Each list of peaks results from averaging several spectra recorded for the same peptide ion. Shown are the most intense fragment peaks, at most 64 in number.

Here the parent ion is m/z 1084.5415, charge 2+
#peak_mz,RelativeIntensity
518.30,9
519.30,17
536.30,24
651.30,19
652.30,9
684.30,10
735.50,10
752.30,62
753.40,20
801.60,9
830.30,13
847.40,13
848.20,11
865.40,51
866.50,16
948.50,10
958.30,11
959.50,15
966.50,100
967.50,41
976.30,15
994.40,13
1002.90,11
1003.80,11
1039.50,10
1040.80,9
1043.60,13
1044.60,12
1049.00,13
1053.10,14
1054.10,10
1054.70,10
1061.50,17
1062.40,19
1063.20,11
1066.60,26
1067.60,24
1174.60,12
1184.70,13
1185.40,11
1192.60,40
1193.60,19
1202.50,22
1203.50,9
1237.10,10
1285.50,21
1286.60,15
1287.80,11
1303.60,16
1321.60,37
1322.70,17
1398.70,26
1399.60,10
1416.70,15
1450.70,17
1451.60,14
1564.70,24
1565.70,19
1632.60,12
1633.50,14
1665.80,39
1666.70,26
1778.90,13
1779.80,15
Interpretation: YPELTNEEILTLTDQFNK
Certainty: very strong, 99%
Close rivals: none
PTMs: none; Chemical formula: C97H150N22O34; Calculated monoisotopic mass: 2167.0685 Da; Intensity explained: 70%; Backbone bonds with an ion: 11 of 17; Protein match: Fimbrin (fim1, O59945); Taxon: Schizosaccharomyces pombe; Order not shown by the fragments: Y1-E3, Q15-K18
Peak identities:
  536.30 y4
  651.30 y5
  752.30 y6
  865.40 y7
  966.50 y8
  1192.60 y10
  1321.60 y11
  1450.70 y12
  1564.70 y13
  1665.80 y14
  1778.90 y15
  976.30 b8
  1202.50 b10
  1303.60 b11
  1416.70 b12
  518.30 y4-H2O
  830.30 b7-NH3
  958.30 b8-H2O
  1285.50 b11-H2O
  1398.70 b12-H2O
  847.40 b7 or y7-H2O
  948.50 y8-H2O or a8
  1061.50 y9-H2O or a9
  1174.60 y10-H2O or a10
  652.30 y5 isotope
  753.40 y6 isotope
  866.50 y7 isotope
  967.50 y8 isotope
  1193.60 y10 isotope
  1203.50 b10 isotope
  1322.70 y11 isotope
  1399.60 b12-H2O isotope
  1451.60 y12 isotope
  1565.70 y13 isotope
  1666.70 y14 isotope
  1779.80 y15 isotope

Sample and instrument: In terms of species, the sample is from Schizosaccharomyces pombe. Fragmentation was done with CID. MS2 resolution: low (0.5 m/z tolerance).